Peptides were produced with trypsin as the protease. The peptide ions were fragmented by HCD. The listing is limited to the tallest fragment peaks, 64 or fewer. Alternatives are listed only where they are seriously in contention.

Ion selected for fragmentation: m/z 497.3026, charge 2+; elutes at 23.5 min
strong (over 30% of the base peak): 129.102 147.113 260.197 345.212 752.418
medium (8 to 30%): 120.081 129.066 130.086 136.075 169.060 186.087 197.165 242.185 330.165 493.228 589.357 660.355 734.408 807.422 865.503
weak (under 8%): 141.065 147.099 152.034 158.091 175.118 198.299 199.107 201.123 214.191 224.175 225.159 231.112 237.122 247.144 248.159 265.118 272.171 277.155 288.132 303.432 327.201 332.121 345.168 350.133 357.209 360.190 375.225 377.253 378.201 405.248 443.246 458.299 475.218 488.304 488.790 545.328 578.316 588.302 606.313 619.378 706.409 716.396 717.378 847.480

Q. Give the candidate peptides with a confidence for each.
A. KIYTLDIK, near certain, 99%

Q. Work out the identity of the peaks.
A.
* 147.113 = y1
* 260.197 = y2
* 375.225 = y3
* 488.304 = y4
* 589.357 = y5
* 752.418 = y6
* 865.503 = y7
* 242.185 = b2
* 405.248 = b3
* 619.378 = b5
* 734.408 = b6
* 847.480 = b7
* 129.102 = y1-H2O
* 130.086 = y1-NH3
* 357.209 = y3-H2O
* 224.175 = b2-H2O
* 225.159 = b2-NH3
* 716.396 = b6-H2O
* 717.378 = b6-NH3
* 214.191 = a2
* 377.253 = a3
* 706.409 = a6
* 488.790 = parent-NH3^2+
* 237.122 = YT-CO internal
* 265.118 = YT internal
* 277.155 = IY internal
* 330.165 = TLD internal
* 360.190 = IYT-H2O internal
* 378.201 = IYT internal
* 493.228 = YTLD internal
* 136.075 = imm. Y